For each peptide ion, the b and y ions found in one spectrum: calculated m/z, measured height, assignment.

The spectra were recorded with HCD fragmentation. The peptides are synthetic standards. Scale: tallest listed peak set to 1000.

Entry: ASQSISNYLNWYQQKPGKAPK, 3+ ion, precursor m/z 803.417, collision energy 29
peak 147.113 I=87 = y1 / peak 159.076 I=69 = b2 / peak 244.166 I=252 = y2 / peak 287.135 I=59 = b3 / peak 315.203 I=169 = y3 / peak 374.167 I=182 = b4 / peak 487.251 I=38 = b5 / peak 572.827 I=51 = y10 2+ /
peak 597.372 I=455 = y6 / peak 665.867 I=97 = y11 2+ / peak 722.888 I=158 = y12 2+ / peak 725.467 I=84 = y7 / peak 779.430 I=240 = y13 2+ / peak 853.525 I=82 = y8 / peak 860.962 I=202 = y14 2+ / peak 917.984 I=188 = y15 2+ /
peak 961.500 I=1000 = y16 2+ / peak 981.584 I=72 = y9 / peak 1018.042 I=250 = y17 2+ / peak 1061.558 I=517 = y18 2+ / peak 1144.647 I=147 = y10 / peak 1330.727 I=79 = y11 / peak 1444.770 I=85 = y12 / peak 1557.854 I=35 = y13

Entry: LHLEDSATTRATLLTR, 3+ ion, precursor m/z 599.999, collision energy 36
peak 175.119 I=101 = y1 / peak 251.150 I=515 = b2 / peak 276.167 I=20 = y2 / peak 364.234 I=78 = b3 / peak 389.251 I=9 = y3 / peak 415.764 I=7 = y7 2+ / peak 466.288 I=6 = y8 2+ / peak 502.335 I=10 = y4 /
peak 516.812 I=8 = y9 2+ / peak 552.330 I=22 = y10 2+ / peak 595.846 I=415 = y11 2+ / peak 603.382 I=18 = y5 / peak 608.304 I=8 = b5 / peak 648.831 I=15 = b12 2+ / peak 653.360 I=136 = y12 2+ / peak 674.420 I=55 = y6 /
peak 717.881 I=463 = y13 2+ / peak 774.423 I=1000 = y14 2+ / peak 842.952 I=39 = y15 2+

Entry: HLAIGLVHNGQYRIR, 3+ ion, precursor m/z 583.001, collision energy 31
peak 175.119 I=117 = y1 / peak 251.150 I=335 = b2 / peak 288.203 I=16 = y2 / peak 322.187 I=99 = b3 / peak 522.278 I=32 = y8 2+ / peak 571.812 I=18 = y9 2+ / peak 628.355 I=22 = y10 2+ / peak 656.865 I=172 = y11 2+ /
peak 713.407 I=186 = y12 2+ / peak 730.399 I=14 = b13 2+ / peak 748.926 I=1000 = y13 2+ / peak 805.468 I=375 = y14 2+ / peak 906.490 I=13 = y7 / peak 1043.549 I=11 = y8

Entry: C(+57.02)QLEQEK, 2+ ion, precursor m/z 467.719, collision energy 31
peak 147.113 I=678 = y1 / peak 276.155 I=96 = y2 / peak 289.096 I=453 = b2 / peak 402.181 I=125 = b3 / peak 404.214 I=106 = y3 / peak 533.257 I=373 = y4 / peak 646.341 I=1000 = y5

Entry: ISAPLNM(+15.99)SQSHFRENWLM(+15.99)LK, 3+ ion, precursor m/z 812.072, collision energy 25
peak 147.113 I=60 = y1 / peak 201.123 I=171 = b2 / peak 272.160 I=58 = b3 / peak 369.213 I=32 = b4 / peak 407.232 I=41 = y3 / peak 695.358 I=44 = y10 2+ / peak 738.874 I=50 = y11 2+ / peak 743.367 I=76 = b13 2+ /
peak 743.376 I=76 = b7 / peak 846.420 I=117 = y13 2+ / peak 919.937 I=105 = y14 2+ / peak 976.959 I=227 = y15 2+ / peak 1033.501 I=41 = y16 2+ / peak 1082.027 I=1000 = y17 2+ / peak 1117.546 I=141 = y18 2+ / peak 1161.062 I=179 = y19 2+

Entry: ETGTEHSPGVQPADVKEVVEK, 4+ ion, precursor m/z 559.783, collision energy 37
peak 147.113 I=466 = y1 / peak 231.098 I=84 = b2 / peak 276.155 I=273 = y2 / peak 288.119 I=29 = b3 / peak 366.219 I=86 = y6 2+ / peak 371.877 I=50 = y10 3+ / peak 375.224 I=202 = y3 / peak 389.167 I=24 = b4 /
peak 415.753 I=336 = y7 2+ / peak 473.266 I=112 = y8 2+ / peak 474.292 I=178 = y4 / peak 498.225 I=23 = b10 2+ / peak 498.944 I=28 = y14 3+ / peak 508.785 I=197 = y9 2+ / peak 557.311 I=1000 = y10 2+ / peak 603.335 I=387 = y5 /
peak 621.340 I=35 = y11 2+ / peak 655.268 I=29 = b6 / peak 669.344 I=32 = y19 3+ / peak 731.430 I=374 = y6 / peak 747.912 I=83 = y14 2+ / peak 830.498 I=256 = y7 / peak 931.450 I=39 = b18 2+ / peak 945.525 I=286 = y8 /
peak 1016.562 I=201 = y9 / peak 1113.615 I=404 = y10 / peak 1241.674 I=25 = y11

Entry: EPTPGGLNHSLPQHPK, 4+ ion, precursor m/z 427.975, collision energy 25
peak 147.113 I=26 = y1 / peak 244.166 I=286 = y2 / peak 303.672 I=151 = y5 2+ / peak 315.175 I=18 = y8 3+ / peak 353.189 I=18 = y9 3+ / peak 381.224 I=83 = y3 / peak 409.891 I=25 = y11 3+ / peak 428.898 I=93 = y12 3+ /
peak 461.249 I=1000 = y13 3+ / peak 472.259 I=33 = y8 2+ / peak 494.932 I=79 = y14 3+ / peak 529.281 I=26 = y9 2+ / peak 606.336 I=390 = y5 / peak 614.333 I=81 = y11 2+ / peak 642.844 I=237 = y12 2+ / peak 691.370 I=70 = y13 2+ /
peak 719.420 I=54 = y6 / peak 806.452 I=128 = y7

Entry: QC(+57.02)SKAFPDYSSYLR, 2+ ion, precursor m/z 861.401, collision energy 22
peak 175.119 I=70 = y1 / peak 289.096 I=129 = b2 / peak 376.129 I=57 = b3 / peak 504.223 I=99 = b4 / peak 575.261 I=144 = b5 / peak 625.330 I=58 = y5 / peak 717.357 I=111 = y12 2+ / peak 722.329 I=380 = b6 /
peak 788.394 I=328 = y6 / peak 797.372 I=152 = y13 2+ / peak 934.409 I=114 = b8 / peak 1000.473 I=1000 = y8 / peak 1147.542 I=407 = y9 / peak 1218.579 I=345 = y10 / peak 1346.674 I=70 = y11 / peak 1433.706 I=157 = y12

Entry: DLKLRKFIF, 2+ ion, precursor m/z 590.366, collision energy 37
peak 166.086 I=431 = y1 / peak 229.118 I=69 = b2 / peak 279.170 I=161 = y2 / peak 451.285 I=372 = b7 2+ / peak 470.297 I=94 = b4 / peak 476.311 I=245 = y7 2+ / peak 507.827 I=324 = b8 2+ / peak 532.853 I=374 = y8 2+ /
peak 626.398 I=101 = b5 / peak 710.435 I=205 = y5 / peak 754.493 I=256 = b6 / peak 823.519 I=1000 = y6 / peak 901.562 I=292 = b7 / peak 951.614 I=638 = y7 / peak 1014.646 I=72 = b8